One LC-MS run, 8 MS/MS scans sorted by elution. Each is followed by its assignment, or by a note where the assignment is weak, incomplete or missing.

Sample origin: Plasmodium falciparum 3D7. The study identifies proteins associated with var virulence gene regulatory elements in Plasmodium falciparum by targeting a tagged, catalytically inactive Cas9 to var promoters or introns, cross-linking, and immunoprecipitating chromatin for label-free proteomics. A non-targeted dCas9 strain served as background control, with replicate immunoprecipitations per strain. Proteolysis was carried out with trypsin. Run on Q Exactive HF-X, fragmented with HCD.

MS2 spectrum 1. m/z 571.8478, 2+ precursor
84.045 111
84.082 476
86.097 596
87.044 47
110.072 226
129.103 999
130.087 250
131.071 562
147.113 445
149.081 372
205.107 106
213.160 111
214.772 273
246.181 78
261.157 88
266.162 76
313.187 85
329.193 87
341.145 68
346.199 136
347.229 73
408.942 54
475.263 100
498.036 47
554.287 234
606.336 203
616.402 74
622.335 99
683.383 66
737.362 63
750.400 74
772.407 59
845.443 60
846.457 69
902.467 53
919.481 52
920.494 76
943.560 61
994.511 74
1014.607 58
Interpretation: KANNVGVITVK
How sure: very high, 98%
Precursor mass error: -0.8 ppm
Share of listed intensity explained: 46%
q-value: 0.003
Measured neutral mass: 1141.681 Da
Assigned peaks:
- 147.113: y1+
- 246.181: y2+
- 347.229: y3+
- 616.402: y6+
- 943.560: y9+
- 1014.607: y10+
- 683.383: b7+
- 129.103: y1-H2O+
- 130.087: y1-NH3+
- 84.082: imm(K-NH3)
- 86.097: imm(L/I)

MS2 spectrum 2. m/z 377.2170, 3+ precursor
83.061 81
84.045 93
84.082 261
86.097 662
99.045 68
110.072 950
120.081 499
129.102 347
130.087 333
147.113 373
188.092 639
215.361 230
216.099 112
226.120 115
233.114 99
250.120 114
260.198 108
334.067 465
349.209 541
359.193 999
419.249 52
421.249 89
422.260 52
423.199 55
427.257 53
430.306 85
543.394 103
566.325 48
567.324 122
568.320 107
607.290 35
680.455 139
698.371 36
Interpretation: ATNYHLGLLK
How sure: very high, 98%
Precursor mass error: +0.0 ppm
Share of listed intensity explained: 42%
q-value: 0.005
Measured neutral mass: 1128.629 Da
Assigned peaks:
- 147.113: y1+
- 260.198: y2+
- 430.306: y4+
- 543.394: y5+
- 680.455: y6+
- 422.260: y7++
- 129.102: y1-H2O+
- 130.087: y1-NH3+
- 84.082: imm(K-NH3)
- 86.097: imm(L/I)
- 110.072: imm(H)

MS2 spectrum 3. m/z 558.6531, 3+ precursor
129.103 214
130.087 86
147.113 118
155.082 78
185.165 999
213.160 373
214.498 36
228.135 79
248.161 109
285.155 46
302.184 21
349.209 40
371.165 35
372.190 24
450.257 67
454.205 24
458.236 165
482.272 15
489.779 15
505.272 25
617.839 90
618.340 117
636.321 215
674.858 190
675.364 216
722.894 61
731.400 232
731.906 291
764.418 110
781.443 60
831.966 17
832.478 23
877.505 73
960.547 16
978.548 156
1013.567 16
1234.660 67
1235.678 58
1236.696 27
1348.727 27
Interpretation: no reliable match
Measured neutral mass: 1672.937 Da

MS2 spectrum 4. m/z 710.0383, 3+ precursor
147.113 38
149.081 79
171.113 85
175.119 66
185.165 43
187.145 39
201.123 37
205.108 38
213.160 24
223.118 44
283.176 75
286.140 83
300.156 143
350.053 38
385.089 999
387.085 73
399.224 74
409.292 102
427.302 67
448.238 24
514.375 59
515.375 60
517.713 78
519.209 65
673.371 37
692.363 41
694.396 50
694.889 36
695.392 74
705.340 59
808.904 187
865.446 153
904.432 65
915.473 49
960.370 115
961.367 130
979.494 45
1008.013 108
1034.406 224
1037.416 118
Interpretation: IGEVIGGSQREDNLERLDK
How sure: high, 90%
Precursor mass error: +0.5 ppm
Share of listed intensity explained: 23%
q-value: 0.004
Measured neutral mass: 2127.093 Da
Assigned peaks:
- 147.113: y1+
- 808.904: y14++
- 865.446: y15++
- 979.494: y17++
- 1008.013: y18++
- 171.113: b2+
- 300.156: b3+
- 399.224: b4+
- 286.140: int. GEV

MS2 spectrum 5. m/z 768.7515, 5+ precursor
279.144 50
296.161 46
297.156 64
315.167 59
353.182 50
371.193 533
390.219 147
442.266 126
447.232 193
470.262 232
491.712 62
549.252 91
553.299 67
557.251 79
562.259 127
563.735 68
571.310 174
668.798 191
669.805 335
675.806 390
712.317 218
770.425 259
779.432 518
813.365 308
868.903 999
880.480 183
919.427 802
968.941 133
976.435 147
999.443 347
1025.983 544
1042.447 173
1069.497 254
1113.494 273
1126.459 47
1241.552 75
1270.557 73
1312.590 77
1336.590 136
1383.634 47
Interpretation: unassigned
Measured neutral mass: 3838.721 Da

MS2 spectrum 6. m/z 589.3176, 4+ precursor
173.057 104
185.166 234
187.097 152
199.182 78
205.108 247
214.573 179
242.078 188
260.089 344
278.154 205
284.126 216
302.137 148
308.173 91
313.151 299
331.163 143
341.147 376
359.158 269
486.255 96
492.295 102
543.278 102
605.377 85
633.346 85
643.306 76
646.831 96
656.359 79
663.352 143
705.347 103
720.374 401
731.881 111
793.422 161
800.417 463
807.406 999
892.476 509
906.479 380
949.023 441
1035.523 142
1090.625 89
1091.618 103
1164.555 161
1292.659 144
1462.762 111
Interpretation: VGDSVIAIHGIKEEVSGGTNLMK
How sure: very high, 99%
Precursor mass error: +4.3 ppm
Share of listed intensity explained: 68%
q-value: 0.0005
Measured neutral mass: 2353.241 Da
Assigned peaks:
- 278.154: y2+
- 663.352: y6+
- 720.374: y7+
- 807.406: y8+
- 906.479: y9+
- 1035.523: y10+
- 1164.555: y11+
- 1292.659: y12+
- 646.831: y12++
- 1462.762: y14+
- 731.881: y14++
- 800.417: y15++
- 949.023: y18++
- 359.158: b4+
- 341.147: b4-H2O+
- 331.163: a4+
- 173.057: int. GD
- 242.078: int. GDS-H2O
- 260.089: int. GDS
- 284.126: int. DSV-H2O
- 302.137: int. DSV
- 308.173: int. IHG
- 486.255: int. KEEV

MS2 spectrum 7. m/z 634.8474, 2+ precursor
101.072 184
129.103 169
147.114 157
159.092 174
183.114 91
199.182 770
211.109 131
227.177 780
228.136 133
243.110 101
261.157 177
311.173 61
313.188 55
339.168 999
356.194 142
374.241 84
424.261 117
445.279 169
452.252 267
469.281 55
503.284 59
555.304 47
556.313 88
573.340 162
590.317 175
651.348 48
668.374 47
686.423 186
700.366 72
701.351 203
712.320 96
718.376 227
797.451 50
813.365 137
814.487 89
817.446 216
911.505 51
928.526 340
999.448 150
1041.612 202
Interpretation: FIIAYATDINK
How sure: moderate, 65%
Measured neutral mass: 1267.680 Da
Assigned peaks:
- 147.114: y1+
- 590.317: y5+
- 261.157: b2+
- 374.241: b3+
- 445.279: b4+
- 129.103: y1-H2O+

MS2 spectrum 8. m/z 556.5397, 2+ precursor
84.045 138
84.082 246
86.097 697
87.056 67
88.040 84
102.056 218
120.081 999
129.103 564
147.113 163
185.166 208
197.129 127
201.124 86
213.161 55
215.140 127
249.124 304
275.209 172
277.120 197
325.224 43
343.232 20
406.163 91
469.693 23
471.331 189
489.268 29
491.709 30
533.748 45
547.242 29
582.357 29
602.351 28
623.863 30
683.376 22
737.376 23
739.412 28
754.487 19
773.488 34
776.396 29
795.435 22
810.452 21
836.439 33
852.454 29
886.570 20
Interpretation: unidentified
Measured neutral mass: 1111.065 Da